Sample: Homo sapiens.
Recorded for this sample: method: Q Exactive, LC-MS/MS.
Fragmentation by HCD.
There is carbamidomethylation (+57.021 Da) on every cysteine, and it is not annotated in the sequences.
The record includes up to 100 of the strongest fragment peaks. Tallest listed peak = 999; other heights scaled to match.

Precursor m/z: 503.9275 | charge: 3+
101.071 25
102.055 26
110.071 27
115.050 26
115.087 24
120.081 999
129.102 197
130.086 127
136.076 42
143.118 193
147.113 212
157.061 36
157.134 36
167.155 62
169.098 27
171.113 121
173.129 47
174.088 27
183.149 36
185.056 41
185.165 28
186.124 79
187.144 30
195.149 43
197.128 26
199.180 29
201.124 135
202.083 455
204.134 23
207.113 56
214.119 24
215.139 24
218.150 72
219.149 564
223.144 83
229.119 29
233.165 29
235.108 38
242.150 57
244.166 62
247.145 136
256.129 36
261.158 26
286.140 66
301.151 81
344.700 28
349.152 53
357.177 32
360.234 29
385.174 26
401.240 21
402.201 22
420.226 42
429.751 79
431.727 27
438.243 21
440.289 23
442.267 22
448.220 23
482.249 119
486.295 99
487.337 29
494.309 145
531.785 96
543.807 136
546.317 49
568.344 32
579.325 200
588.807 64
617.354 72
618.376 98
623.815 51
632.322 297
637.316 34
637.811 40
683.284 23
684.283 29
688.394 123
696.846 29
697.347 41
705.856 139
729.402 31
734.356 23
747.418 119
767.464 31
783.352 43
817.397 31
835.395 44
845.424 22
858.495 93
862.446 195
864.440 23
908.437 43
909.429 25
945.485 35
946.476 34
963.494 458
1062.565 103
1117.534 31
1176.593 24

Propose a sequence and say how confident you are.
VFSNVTDEMRIAK
P(correct): 0.99

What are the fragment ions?
102.055	imm(E)
120.081	imm(F)
129.102	y1-H2O
130.086	y1-NH3
147.113	y1
174.088	int. SN-CO
186.124	int. NV-CO
201.124	y2-NH3
202.083	int. SN
207.113	int. FS-CO
214.119	int. NV
218.150	y2
219.149	a2
235.108	int. FS
247.145	b2
301.151	int. SNV
349.152	int. FSN
402.201	int. SNVT
420.226	a4
431.727	y7²⁺
448.220	b4
482.249	y8²⁺
487.337	y4
531.785	y9²⁺
588.807	y10²⁺
618.376	y5
623.815	y11-NH3²⁺
632.322	y11²⁺
637.811	b11-H2O²⁺
696.846	y12-H2O²⁺
697.347	y12-NH3²⁺
705.856	y12²⁺
729.402	y6-H2O
747.418	y6
845.424	y7-NH3
862.446	y7
945.485	y8-H2O
946.476	y8-NH3
963.494	y8
1062.565	y9

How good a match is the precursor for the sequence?
Error -3.3 ppm vs. calculated m/z 503.9292.

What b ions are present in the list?
b2 and b4.